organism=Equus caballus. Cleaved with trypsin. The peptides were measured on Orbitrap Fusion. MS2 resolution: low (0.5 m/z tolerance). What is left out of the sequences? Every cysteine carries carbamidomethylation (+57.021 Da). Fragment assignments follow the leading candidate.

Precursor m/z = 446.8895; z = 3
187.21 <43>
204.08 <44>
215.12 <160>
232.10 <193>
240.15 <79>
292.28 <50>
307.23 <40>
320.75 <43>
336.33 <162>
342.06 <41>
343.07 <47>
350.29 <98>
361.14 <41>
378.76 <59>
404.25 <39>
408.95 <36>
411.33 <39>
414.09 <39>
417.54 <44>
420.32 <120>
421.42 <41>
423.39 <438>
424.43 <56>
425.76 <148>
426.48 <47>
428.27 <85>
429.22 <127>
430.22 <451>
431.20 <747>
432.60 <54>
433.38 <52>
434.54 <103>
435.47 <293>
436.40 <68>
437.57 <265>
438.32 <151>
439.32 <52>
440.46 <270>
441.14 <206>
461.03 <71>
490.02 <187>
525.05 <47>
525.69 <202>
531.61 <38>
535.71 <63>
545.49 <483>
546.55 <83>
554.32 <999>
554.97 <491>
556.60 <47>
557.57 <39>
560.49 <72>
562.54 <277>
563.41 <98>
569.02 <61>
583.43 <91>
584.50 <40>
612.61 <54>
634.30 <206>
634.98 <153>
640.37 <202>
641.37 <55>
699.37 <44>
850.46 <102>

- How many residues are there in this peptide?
  Number of residues: 11.

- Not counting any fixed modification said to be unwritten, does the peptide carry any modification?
  Negative.

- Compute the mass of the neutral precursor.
  1337.647 Da. Working: subtract the proton mass 1.00728 from the m/z, then multiply by 3.

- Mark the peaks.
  {"307.23": "y2 +CK", "420.32": "y3 +I", "583.43": "y4 +Y", "640.37": "y5 +G", "320.75": "y5 2+", "850.46": "y7 +PL", "425.76": "y7 2+", "490.02": "y8 2+ +K", "554.32": "y9 2+ +E", "634.30": "y10 2+ +C", "423.39": "y10 3+", "232.10": "b2 +AC", "361.14": "b3 +E", "699.37": "b6 +KPL", "350.29": "b6 2+", "378.76": "b7 2+ +G", "545.49": "y9-H2O 2+", "204.08": "a2", "441.14": "parent-H2O 3+", "421.42": "y3 13C", "584.50": "y4 13C", "641.37": "y5 13C"}

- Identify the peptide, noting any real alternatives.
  {"ACEKPLGYICK": "99%"}

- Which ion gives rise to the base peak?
  The identity of the m/z 554.32 peak is y9 2+: the last 9 residues (EKPLGYICK), charge 2+.

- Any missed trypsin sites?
  Count: 0.